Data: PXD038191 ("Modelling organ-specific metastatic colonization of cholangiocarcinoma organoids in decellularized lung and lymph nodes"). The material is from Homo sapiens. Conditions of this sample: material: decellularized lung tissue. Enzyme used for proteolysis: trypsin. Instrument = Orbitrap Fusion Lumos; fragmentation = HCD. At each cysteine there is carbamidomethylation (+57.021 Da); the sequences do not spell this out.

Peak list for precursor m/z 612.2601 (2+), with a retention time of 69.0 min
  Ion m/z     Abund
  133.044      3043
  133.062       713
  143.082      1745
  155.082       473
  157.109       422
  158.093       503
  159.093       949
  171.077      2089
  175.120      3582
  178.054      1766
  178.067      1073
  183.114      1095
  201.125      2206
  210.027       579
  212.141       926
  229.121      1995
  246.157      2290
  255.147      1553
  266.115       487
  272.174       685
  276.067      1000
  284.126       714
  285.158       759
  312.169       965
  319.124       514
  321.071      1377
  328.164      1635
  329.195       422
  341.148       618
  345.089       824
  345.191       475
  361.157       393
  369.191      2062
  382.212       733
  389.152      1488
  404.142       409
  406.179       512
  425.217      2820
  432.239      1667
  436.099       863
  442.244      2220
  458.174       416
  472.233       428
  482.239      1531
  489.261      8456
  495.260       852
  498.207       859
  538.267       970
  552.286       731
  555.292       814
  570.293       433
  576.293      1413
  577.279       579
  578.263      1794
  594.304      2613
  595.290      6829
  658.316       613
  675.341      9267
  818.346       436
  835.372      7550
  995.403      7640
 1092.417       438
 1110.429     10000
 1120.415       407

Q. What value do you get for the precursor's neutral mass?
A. 1222.506 Da, the result of (m/z minus 1.00728) times 2.

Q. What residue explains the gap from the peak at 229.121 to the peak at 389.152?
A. The separation is 160.031, consistent with cysteine (C) with carbamidomethylation at residue mass 160.031.

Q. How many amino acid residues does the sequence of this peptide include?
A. The peptide has 9 residues.

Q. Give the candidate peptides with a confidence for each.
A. IDCCWGWAR
Certainty: 0.99

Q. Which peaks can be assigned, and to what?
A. y1 = 175.120 | y2 = 246.157 | y3 = 432.239 | y4 = 489.261 | y5 = 675.341 | y6 = 835.372 | y7 = 995.403 | y7++ = 498.207 | y8 = 1110.429 | b2 = 229.121 | b3 = 389.152 | y1-H2O = 157.109 | y1-NH3 = 158.093 | y4-NH3 = 472.233 | y5-NH3 = 658.316 | y6-NH3 = 818.346 | y8-H2O = 1092.417 | a2 = 201.125 | a3 = 361.157 | DC internal = 276.067 | CC internal = 321.071 | CWG internal = 404.142 | DCC internal = 436.099 | immonium C(cam) = 133.044 | immonium W = 159.093

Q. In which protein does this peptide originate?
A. Nephronectin (NPNT, Q6UXI9), residues 42 to 50.

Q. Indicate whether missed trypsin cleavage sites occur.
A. Missed sites: 0.

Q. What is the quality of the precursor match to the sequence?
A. The mass error is +3.6 ppm, as the calculated m/z is 612.2579.

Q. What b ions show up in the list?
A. b2 and b3.